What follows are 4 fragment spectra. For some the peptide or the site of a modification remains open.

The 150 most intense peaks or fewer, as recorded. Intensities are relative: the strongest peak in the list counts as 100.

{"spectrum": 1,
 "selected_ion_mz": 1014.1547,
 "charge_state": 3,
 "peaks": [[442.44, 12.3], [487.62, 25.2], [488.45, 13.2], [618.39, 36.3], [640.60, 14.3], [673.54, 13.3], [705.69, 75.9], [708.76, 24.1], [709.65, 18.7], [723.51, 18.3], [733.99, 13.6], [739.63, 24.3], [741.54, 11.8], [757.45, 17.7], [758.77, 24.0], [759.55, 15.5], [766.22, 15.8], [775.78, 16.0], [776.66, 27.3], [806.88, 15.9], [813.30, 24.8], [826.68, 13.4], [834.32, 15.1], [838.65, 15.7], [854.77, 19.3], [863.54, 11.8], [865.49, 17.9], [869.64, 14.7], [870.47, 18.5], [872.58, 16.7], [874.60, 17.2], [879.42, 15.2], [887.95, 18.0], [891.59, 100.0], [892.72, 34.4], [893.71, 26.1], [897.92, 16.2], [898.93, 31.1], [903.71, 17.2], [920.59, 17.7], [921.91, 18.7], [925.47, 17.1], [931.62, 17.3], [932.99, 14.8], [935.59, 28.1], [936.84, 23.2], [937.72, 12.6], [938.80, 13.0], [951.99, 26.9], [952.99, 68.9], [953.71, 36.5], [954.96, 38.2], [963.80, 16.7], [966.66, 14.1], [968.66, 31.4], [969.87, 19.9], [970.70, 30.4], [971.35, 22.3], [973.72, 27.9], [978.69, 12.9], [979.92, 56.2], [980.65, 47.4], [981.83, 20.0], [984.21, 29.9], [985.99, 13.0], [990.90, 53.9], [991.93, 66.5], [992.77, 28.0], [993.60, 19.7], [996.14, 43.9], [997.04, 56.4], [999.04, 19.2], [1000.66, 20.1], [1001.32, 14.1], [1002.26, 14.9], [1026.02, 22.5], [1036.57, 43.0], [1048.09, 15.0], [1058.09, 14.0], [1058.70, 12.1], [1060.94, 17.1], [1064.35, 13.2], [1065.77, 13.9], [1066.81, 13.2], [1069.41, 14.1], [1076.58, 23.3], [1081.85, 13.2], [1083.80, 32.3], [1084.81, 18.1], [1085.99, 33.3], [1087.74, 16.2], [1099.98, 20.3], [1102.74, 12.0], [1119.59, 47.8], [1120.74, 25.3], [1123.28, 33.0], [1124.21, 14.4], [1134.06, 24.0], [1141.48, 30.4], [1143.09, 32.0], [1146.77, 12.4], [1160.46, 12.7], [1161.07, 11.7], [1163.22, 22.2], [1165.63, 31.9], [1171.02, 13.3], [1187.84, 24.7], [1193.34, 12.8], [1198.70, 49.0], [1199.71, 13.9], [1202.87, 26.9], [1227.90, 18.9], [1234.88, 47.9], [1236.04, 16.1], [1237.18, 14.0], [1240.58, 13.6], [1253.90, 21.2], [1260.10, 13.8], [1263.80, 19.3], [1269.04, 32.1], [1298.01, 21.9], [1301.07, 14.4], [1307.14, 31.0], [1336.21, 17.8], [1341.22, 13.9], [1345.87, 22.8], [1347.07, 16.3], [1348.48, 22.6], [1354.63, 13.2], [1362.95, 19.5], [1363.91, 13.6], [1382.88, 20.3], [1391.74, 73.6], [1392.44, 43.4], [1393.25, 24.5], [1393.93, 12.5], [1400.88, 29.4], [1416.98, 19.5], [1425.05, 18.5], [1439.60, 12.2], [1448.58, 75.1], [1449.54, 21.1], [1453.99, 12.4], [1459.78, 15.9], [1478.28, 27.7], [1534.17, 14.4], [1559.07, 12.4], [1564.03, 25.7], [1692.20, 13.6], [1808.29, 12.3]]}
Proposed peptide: TVDLNDVNVIDFAFDGADEVDASMNLIK
How sure: firm, 99%
Theoretical neutral mass: 3039.4383 Da; Precursor error: +1.3 ppm
Annotated peaks: 487.62 y4, 618.39 y5, 705.69 y6, 739.63 y14(2+) or b7-H2O, 757.45 b7, 776.66 y7, 813.30 y15(2+), 891.59 y8, 892.72 y8+i, 970.70 b9, 979.92 y18(2+), 990.90 y9, 1083.80 b10, 1084.81 b10+i, 1085.99 y20(2+), 1119.59 y10, 1120.74 y10+i, 1198.70 b11, 1199.71 b11+i, 1234.88 y11, 1236.04 y11+i, 1345.87 b12, 1347.07 b12+i, 1362.95 y13, 1363.91 y13+i, 1416.98 b13, 1564.03 b14

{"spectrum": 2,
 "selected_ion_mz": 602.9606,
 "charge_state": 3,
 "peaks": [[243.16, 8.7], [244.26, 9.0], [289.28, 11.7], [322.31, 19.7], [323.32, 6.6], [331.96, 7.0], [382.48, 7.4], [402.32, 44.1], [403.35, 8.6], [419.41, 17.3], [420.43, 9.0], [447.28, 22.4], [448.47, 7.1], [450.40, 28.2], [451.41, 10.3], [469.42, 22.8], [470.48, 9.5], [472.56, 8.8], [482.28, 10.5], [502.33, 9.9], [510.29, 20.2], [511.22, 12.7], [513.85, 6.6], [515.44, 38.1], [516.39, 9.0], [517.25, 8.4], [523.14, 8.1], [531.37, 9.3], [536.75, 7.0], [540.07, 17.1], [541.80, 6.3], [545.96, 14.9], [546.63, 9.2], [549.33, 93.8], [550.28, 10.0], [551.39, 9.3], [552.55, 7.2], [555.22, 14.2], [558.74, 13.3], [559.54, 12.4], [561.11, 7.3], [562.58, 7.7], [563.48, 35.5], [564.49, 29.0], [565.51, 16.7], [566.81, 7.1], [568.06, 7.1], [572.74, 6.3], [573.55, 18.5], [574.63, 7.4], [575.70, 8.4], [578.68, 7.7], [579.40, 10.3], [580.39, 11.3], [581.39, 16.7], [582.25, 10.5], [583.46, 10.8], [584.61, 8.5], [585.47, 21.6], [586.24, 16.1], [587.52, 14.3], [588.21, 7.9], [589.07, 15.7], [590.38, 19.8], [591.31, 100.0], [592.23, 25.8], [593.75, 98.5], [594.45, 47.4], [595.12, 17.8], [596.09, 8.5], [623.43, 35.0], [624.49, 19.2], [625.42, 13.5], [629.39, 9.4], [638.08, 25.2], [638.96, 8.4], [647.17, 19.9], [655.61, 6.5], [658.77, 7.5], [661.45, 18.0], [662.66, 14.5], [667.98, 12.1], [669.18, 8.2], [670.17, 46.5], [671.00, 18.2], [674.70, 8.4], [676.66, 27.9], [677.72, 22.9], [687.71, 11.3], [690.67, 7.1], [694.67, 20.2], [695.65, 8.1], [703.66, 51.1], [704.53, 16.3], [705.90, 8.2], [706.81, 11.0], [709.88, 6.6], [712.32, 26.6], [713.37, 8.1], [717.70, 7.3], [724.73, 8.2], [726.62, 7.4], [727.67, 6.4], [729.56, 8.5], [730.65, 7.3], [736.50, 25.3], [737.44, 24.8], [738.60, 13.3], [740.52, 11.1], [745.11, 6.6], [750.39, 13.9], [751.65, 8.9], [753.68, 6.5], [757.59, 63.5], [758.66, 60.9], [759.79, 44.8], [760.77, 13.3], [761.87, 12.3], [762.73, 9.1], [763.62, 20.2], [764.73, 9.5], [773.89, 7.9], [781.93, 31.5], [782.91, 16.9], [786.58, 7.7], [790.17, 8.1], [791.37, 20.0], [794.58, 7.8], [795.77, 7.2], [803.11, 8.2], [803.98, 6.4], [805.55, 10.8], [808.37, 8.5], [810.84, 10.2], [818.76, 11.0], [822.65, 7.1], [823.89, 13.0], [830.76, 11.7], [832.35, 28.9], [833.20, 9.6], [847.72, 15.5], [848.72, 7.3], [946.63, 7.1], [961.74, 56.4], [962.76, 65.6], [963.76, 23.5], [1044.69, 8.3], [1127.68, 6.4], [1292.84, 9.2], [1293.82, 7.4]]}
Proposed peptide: GSPNIEMDAETFLINR
How sure: good, 90%
Theoretical neutral mass: 1805.8618 Da; Precursor error: -1.0 ppm
Annotated peaks: 289.28 y2, 382.48 y6(2+), 402.32 y3, 403.35 y3+i, 482.28 y8(2+), 513.85 b10-H2O(2+), 515.44 y4, 516.39 y4+i, 540.07 y9(2+), 670.17 y11(2+), 703.66 b13(2+), 726.62 y12(2+), 763.62 y6, 764.73 y6+i

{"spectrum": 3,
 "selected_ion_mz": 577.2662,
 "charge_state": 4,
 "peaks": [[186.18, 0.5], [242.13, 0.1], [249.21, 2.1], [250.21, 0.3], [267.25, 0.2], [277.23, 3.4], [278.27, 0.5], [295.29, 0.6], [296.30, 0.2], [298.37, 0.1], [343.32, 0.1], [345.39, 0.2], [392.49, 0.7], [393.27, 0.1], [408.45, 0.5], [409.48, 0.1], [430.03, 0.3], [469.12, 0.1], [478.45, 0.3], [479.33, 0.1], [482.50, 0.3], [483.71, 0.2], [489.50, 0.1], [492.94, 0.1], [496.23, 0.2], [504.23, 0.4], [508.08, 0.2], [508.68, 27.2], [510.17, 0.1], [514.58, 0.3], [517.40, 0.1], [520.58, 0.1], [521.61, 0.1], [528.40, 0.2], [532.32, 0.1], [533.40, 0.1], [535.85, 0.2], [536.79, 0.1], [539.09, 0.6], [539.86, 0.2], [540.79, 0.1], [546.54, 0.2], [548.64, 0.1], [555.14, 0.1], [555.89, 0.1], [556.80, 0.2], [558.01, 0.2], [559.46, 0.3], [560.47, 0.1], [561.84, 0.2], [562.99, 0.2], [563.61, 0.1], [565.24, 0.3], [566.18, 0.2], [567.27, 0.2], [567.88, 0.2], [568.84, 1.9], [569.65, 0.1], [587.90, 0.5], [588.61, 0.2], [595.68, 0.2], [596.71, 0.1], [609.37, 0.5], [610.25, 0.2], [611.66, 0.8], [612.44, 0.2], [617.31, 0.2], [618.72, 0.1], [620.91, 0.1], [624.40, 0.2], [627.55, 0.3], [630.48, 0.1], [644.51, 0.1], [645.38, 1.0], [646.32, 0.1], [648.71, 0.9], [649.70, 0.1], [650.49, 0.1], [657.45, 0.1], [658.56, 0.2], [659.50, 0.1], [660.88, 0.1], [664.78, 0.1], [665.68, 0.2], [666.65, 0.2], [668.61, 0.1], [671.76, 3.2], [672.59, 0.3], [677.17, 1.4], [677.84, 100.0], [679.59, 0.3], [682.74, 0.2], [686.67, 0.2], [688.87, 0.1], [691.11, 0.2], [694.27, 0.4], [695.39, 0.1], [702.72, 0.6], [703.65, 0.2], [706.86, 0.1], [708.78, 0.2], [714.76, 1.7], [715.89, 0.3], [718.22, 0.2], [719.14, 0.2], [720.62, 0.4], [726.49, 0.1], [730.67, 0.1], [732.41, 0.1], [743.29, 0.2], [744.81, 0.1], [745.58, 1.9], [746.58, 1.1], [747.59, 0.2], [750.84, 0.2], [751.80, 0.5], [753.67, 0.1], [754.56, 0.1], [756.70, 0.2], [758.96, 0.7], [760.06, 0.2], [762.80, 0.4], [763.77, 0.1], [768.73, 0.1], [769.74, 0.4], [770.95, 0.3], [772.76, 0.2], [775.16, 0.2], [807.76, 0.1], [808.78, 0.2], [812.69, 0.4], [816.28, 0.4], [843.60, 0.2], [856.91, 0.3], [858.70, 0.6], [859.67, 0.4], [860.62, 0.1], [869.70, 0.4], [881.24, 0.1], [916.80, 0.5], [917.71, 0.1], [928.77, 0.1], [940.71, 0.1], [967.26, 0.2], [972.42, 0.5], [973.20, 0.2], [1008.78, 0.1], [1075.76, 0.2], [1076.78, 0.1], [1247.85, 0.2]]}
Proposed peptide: FEPTAGYHWFDGDGMLHGLR
How sure: tentative, 60%
Annotated peaks: 249.21 a2, 277.23 b2, 508.68 y13-H2O(3+) or y13-NH3(3+)

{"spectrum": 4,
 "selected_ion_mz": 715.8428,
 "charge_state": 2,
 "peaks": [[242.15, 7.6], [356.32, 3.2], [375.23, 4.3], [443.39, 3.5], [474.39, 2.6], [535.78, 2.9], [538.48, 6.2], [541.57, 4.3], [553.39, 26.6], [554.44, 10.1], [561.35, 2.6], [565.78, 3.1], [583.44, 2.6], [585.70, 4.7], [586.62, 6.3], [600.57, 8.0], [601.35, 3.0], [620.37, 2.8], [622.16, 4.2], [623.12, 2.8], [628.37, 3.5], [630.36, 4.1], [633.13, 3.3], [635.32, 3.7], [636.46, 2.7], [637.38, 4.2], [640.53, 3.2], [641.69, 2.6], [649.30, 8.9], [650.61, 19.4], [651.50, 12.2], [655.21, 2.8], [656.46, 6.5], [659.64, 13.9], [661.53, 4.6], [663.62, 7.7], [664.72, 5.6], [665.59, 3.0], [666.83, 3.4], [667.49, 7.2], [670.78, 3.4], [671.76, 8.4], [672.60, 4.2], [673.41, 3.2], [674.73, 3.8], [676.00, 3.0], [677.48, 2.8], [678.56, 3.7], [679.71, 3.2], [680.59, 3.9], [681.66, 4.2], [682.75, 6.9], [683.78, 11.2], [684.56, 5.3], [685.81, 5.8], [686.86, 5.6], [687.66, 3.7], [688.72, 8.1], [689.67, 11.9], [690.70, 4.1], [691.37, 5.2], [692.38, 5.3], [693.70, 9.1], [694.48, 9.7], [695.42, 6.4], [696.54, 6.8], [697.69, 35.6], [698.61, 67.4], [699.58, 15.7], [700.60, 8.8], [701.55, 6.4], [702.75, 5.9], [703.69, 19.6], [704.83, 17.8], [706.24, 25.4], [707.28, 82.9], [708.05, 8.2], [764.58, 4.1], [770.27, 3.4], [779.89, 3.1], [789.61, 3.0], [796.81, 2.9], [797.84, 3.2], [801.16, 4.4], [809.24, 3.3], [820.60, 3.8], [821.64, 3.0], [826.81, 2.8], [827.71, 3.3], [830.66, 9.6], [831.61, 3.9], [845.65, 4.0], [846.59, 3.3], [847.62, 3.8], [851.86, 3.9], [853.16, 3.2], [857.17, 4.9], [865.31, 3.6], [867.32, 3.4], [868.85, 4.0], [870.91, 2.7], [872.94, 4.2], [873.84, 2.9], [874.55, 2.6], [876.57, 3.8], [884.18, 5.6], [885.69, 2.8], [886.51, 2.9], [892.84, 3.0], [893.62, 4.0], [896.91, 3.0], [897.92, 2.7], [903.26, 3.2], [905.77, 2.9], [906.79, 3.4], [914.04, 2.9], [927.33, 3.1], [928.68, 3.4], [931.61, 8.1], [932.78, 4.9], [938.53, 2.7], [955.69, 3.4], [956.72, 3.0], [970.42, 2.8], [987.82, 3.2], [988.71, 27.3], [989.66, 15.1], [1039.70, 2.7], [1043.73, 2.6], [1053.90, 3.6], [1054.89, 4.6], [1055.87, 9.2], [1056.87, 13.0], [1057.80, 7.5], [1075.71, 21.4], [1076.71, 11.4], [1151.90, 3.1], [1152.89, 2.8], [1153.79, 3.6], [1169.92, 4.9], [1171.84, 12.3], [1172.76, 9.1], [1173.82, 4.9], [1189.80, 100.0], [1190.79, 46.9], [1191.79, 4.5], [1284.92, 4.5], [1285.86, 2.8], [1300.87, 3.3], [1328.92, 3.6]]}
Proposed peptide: LQNSGTYEYLDK
How sure: firm, 99%
Theoretical neutral mass: 1429.6725 Da; Precursor error: -1.0 ppm
Annotated peaks: 356.32 b3, 443.39 b4, 538.48 y4, 650.61 y5-NH3 or y11-H2O(2+), 659.64 y11(2+), 667.49 y5, 707.28 prec-H2O(2+), 764.58 b7, 830.66 y6, 831.61 y6+i, 876.57 b8-NH3, 893.62 b8, 931.61 y7, 932.78 y7+i, 988.71 y8, 989.66 y8+i, 1075.71 y9, 1076.71 y9+i, 1171.84 y10-H2O, 1189.80 y10, 1190.79 y10+i

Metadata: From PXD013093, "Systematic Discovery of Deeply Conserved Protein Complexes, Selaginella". Taxon: Selaginella moellendorffii. Protein digestion was performed with trypsin. The measurements were made on Orbitrap Fusion Lumos. Fragment masses are of low resolution, good to about 0.5 m/z.